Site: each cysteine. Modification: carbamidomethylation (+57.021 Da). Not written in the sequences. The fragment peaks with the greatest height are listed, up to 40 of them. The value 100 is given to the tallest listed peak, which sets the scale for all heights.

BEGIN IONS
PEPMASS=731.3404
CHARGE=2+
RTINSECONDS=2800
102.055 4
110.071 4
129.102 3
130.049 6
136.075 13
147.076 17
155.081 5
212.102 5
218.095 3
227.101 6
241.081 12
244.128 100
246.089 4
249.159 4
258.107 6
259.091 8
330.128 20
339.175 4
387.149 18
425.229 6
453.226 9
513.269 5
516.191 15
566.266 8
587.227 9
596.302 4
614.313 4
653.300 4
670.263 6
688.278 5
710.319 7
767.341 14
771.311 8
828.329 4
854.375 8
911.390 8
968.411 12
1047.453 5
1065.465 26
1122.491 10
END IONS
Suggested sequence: [Acetyl]-SEAGEATTGGTTLPQ, 99%
Mass error: +2.2 ppm
Intensity explained: 58%
Cleavages seen: 9 of 14
Neutral mass: 1460.666 Da
Fragment matches: 102.055 = a1, 130.049 = b1, 147.076 = y1, 227.101 = y2-NH3, 241.081 = b2-H2O, 244.128 = y2, 258.107 = int. EAG, 259.091 = b2, 330.128 = b3, 387.149 = b4, 516.191 = b5, 587.227 = b6, 670.263 = b7-H2O, 688.278 = b7, 771.311 = b8-H2O, 828.329 = b9-H2O

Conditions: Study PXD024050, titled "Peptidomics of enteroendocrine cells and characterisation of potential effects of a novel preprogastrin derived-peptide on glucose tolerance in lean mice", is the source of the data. The biological source of the sample is Mus musculus. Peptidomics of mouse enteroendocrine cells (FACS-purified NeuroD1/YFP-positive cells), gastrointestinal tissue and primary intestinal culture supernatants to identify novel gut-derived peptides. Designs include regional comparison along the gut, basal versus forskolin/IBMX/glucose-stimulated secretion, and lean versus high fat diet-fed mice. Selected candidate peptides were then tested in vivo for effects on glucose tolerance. Take into account that no protease digestion was applied to these peptides. Source instrument: Q Exactive.